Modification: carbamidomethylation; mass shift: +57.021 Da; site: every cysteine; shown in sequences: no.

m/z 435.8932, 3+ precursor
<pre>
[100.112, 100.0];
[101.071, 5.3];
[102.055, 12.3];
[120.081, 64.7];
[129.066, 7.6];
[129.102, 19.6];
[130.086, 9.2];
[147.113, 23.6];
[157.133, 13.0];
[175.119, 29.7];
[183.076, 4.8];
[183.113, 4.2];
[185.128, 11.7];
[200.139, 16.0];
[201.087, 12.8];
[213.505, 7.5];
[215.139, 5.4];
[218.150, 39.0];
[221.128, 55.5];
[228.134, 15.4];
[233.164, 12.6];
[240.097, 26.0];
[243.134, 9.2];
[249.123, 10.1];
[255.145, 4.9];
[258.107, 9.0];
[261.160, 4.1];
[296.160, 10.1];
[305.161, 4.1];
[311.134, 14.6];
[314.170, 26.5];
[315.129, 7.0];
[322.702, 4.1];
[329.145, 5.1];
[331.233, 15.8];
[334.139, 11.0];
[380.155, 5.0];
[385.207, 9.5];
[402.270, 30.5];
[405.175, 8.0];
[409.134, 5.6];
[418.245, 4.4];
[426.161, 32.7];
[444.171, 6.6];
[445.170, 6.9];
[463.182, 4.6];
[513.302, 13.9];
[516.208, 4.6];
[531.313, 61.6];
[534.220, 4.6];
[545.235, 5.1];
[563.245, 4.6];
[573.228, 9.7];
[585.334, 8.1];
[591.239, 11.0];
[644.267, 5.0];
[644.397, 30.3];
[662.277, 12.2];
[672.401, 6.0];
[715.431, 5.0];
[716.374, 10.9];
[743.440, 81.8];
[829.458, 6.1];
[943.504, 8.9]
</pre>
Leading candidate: EQADFAIEALAK
Probability: 0.50
Runners-up: EQADFALEALAK - 0.50
Observed mass: 1304.658 Da
Labelled peaks, taking the likeliest candidate: imm. F (120.08) | y(5) (531.31) | y(2) (218.15) | b(4)-H2O (426.16) | y(4) (402.27) | y(6) (644.40) | internal AIE (314.17) | b(2)-H2O (240.10) | y(1) (147.11) | y(1)-H2O (129.10) | y(2)-H2O (200.14) | y(3) (331.23) | b(3)-H2O (311.13) | y(5)-H2O (513.30) | internal AI-CO (157.13) | internal EA (201.09) | a(1) (102.06) | b(6) (662.28) | internal AI (185.13) | b(5) (591.24) | internal ADF (334.14) | internal AIE-H2O (296.16) | b(5)-H2O (573.23) | internal AIEA (385.21) | internal IE (243.13) | y(1)-NH3 (130.09) | b(2) (258.11) | internal ADFA (405.18) | internal QAD (315.13) | b(4) (444.17) | internal IE-CO (215.14) | imm. Q (101.07) | b(3) (329.15) | y(7) (715.43) | b(6)-H2O (644.27) | internal EA-H2O (183.08) | a(5) (563.25) | y(6)^2 (322.70)
Probably co-isolated: TFINLMTHISK, charge 3, m/z 435.57; its peaks: b(2) (249.12) | y(5) (585.33) | y(6) (716.37) | y(7) (829.46) | y(8) (943.50)

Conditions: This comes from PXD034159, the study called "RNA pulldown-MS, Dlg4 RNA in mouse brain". Species: Mus musculus. The sample: material: brain lysate; extract: RNA pulldown eluate (biotin elution). The digest was prepared with trypsin. Acquisition was done on Q Exactive HF.